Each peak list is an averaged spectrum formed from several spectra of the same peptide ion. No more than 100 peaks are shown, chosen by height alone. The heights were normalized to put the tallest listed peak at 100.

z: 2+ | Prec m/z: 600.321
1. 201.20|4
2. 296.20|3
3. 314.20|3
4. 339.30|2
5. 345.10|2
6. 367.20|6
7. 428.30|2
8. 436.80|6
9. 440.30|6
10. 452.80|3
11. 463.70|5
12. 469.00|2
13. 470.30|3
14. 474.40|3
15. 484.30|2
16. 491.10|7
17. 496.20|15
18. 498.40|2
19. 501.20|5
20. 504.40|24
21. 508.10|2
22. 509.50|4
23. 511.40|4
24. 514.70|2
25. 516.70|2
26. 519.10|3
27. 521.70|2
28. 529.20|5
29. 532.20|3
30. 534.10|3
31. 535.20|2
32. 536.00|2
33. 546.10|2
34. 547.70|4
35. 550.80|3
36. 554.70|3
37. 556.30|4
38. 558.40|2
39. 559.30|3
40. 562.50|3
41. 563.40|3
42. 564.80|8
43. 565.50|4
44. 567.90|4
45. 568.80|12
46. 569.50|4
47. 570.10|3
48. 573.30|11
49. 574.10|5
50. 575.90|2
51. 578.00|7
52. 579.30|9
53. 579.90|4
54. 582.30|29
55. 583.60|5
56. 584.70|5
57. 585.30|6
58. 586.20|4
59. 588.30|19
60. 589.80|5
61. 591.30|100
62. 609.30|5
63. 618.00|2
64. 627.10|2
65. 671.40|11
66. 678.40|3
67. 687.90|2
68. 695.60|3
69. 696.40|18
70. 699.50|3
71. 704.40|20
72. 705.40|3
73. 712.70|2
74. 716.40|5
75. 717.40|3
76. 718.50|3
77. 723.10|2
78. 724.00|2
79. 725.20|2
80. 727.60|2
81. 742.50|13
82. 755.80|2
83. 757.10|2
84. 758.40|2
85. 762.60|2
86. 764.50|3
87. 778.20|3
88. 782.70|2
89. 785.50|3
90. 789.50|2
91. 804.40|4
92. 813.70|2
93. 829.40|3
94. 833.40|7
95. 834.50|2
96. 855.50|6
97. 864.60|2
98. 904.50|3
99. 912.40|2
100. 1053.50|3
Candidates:
  Q[Gln->pyro-Glu]AIAEISPLM[Oxidation]K (99%)
Modified residues: cyclisation to pyroglutamate on Q1 and oxidation on M10; Elemental formula: C53H90N12O17S; Monoisotopic mass: 1198.6268 Da; Share of listed intensity explained: 22%; Backbone bonds with an ion: 6 of 10; Organism: Schizosaccharomyces pombe; Residues whose order the peaks leave open: Q1-I3, P8-M10
Matched peaks:
504.40	y4
704.40	y6
833.40	y7
904.50	y8
296.20	b3
367.20	b4
496.20	b5
609.30	b6
696.40	b7
1053.50	b10
573.30	y5-H2O
678.40	b7-H2O
705.40	y6 isotope
834.50	y7 isotope

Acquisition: Derived from Schizosaccharomyces pombe. The fragments were produced by CID. Fragment tolerance: 0.5 m/z.